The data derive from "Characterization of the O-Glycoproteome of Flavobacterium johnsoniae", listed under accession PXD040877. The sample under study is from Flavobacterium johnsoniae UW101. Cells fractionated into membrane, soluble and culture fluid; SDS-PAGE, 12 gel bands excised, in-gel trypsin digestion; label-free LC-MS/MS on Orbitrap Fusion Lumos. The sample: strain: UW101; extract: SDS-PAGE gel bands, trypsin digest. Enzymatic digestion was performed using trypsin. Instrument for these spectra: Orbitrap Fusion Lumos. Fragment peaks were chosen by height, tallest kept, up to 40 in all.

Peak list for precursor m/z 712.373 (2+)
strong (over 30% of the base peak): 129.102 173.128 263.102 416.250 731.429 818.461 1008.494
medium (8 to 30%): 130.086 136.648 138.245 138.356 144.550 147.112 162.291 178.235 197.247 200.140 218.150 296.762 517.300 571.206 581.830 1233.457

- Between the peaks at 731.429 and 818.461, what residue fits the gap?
  The gap is 87.032, which matches serine (S), residue mass 87.032.

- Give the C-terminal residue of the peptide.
  K, lysine.

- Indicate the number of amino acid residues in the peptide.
  13 residues.

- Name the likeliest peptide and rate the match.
  * FDTNKSTLTPTAK - 99%

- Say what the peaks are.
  {"147.112": "y1", "218.150": "y2", "416.250": "y4", "517.300": "y5", "731.429": "y7", "818.461": "y8", "263.102": "b2", "1008.494": "b9", "129.102": "y1-H2O", "130.086": "y1-NH3", "200.140": "y2-H2O"}

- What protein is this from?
  OmpA/MotB domain protein (Fjoh_0258, A5FNC8), residues 115 to 127.

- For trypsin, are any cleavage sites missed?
  The count is 1, after K5.